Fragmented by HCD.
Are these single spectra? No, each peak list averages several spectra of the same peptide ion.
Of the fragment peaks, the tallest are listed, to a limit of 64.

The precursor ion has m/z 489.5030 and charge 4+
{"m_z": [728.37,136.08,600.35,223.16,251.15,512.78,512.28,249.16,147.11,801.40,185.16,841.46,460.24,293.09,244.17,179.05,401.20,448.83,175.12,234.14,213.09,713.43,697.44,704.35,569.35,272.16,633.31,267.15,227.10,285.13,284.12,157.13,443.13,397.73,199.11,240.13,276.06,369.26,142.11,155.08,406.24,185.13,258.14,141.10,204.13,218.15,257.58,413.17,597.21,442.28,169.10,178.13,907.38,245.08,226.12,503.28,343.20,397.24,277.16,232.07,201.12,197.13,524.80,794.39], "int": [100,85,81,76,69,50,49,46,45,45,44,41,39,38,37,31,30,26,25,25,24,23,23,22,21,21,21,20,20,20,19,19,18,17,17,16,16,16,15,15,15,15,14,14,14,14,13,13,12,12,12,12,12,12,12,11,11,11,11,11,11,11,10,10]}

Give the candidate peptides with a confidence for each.
1. RLVAEKNPDMPADELEK - very strong, 99%

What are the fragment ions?
mz,ion
147.11,y1
633.31,y5
704.35,y6
801.40,y7
401.20,y7++
369.26,b3
697.44,b6
406.24,b7++
512.28,b9++
258.14,y2-H2O
397.24,b7-H2O++
397.73,b7-NH3++
284.12,internal PAD
413.17,internal PADE
512.78,b9++ 13C

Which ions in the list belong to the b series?
b3, b6, b7 and b9.

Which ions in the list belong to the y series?
y1, y5, y6 and y7.